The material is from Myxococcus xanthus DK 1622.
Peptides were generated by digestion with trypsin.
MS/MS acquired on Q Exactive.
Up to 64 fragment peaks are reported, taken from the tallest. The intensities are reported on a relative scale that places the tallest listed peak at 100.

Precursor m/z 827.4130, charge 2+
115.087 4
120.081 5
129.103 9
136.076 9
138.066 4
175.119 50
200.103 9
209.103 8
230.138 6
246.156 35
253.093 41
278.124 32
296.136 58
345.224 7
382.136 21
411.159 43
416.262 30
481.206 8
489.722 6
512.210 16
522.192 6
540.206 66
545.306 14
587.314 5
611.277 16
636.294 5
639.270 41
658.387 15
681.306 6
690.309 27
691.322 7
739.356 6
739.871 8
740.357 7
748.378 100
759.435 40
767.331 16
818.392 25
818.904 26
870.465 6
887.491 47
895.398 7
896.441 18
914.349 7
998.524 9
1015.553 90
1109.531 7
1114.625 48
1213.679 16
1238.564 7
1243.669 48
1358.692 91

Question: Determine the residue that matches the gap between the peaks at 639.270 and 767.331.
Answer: Measured gap 128.061 versus residue mass 128.059: a match to glutamine (Q).

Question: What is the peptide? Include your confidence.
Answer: SAHDEVQQTLEAVAR
Est. probability: 99%
Also possible: none

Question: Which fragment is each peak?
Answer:
- 175.119: y1
- 246.156: y2
- 345.224: y3
- 416.262: y4
- 545.306: y5
- 658.387: y6
- 759.435: y7
- 887.491: y8
- 1015.553: y9
- 1114.625: y10
- 1243.669: y11
- 1358.692: y12
- 748.378: y13^2
- 296.136: b3
- 411.159: b4
- 540.206: b5
- 639.270: b6
- 767.331: b7
- 895.398: b8
- 1109.531: b10
- 1238.564: b11
- 740.357: b14^2
- 870.465: y8-NH3
- 998.524: y9-NH3
- 739.871: y13-NH3^2
- 278.124: b3-H2O
- 522.192: b5-H2O
- 489.722: b9-H2O^2
- 611.277: b11-NH3^2
- 512.210: a5
- 818.904: parent-NH3^2
- 209.103: AH internal
- 253.093: HD internal
- 382.136: HDE internal
- 481.206: HDEV internal